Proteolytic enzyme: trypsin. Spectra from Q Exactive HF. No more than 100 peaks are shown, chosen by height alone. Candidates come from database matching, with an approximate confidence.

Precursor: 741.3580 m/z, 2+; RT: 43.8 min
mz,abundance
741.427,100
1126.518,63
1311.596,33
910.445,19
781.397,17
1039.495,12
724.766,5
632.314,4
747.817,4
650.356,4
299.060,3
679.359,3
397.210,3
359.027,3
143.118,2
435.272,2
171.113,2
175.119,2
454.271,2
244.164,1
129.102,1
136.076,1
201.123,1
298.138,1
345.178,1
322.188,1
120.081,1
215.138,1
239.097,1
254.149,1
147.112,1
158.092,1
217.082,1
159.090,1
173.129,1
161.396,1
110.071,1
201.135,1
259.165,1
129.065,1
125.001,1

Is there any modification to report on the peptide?
No reportable modification.

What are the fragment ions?
175.119: y1 +R; 322.188: y2 +F; 435.272: y3 +L; 650.356: y5 +NT; 781.397: y6 +M; 910.445: y7 +E; 1039.495: y8 +E; 1126.518: y9 +S; 1311.596: y11 +GQ; 171.113: b2 +GI; 158.092: y1-NH3; 143.118: a2; 215.138: int. TL; 217.082: int. SE; 120.081: imm F

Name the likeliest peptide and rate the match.
#1 GIGQSEEMNTLFR	99%